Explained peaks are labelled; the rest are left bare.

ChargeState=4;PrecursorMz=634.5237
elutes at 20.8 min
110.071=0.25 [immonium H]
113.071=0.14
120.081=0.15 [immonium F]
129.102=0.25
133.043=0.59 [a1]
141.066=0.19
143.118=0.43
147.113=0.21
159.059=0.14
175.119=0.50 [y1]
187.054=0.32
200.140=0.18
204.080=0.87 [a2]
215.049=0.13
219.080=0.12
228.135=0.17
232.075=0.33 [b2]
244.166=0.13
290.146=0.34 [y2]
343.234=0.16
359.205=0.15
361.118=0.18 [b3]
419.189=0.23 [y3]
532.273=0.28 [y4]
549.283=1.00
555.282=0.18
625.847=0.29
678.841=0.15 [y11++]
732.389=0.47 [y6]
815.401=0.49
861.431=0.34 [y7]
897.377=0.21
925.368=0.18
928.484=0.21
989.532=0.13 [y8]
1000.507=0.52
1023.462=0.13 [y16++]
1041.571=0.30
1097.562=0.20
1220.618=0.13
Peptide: C(+57.02)AEENC(+57.02)FMHHTEKEVTLEDR (0.99)
PTMs: carbamidomethylation on C1 and carbamidomethylation on C6 | Chemical formula: C103H159N31O38S3 | Calculated mass: 2534.0624 Da | Share of listed intensity explained: 43% | Bonds covered: 11 of 19 | Precursor neutral mass: 2534.066 Da | Order not shown by the fragments: C1-A2, N5-H9, H10-E12, V15-T16

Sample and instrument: Enzyme used for proteolysis: trypsin. The measurements were made on Q Exactive.